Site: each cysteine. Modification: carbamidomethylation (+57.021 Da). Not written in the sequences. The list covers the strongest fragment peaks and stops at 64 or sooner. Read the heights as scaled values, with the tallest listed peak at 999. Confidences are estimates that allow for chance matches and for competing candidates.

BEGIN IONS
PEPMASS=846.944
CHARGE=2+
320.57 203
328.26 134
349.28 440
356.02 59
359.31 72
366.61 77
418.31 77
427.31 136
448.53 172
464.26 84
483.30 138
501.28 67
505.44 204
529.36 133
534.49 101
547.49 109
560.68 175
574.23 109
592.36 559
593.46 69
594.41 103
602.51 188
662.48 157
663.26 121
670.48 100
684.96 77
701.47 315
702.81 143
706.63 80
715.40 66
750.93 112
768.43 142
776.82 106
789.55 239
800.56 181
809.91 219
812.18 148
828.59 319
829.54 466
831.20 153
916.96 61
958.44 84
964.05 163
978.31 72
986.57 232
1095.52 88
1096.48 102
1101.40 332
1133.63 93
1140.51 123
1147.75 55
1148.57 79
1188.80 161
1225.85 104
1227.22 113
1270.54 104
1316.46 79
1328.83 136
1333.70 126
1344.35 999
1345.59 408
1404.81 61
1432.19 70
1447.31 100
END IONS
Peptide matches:
- [+26.0157]-LGYVSRYHVKDSSR [80%]
Annotation: y3 = 349.28, y4 = 464.26, y5 = 592.36, y7 = 828.59, y9 = 1147.75, y11 = 1333.70, b9 = 1101.40, y9++ or y5-H2O = 574.23, y5 13C = 593.46

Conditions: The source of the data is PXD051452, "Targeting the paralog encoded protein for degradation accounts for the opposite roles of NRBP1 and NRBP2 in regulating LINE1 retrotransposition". The sample was prepared from Homo sapiens. Experimental condition: strain: MCF-7; material: cells; extract: immunoprecipitate, in-gel trypsin digest. The proteins had been digested by trypsin. Fragment tolerance: 0.5 m/z.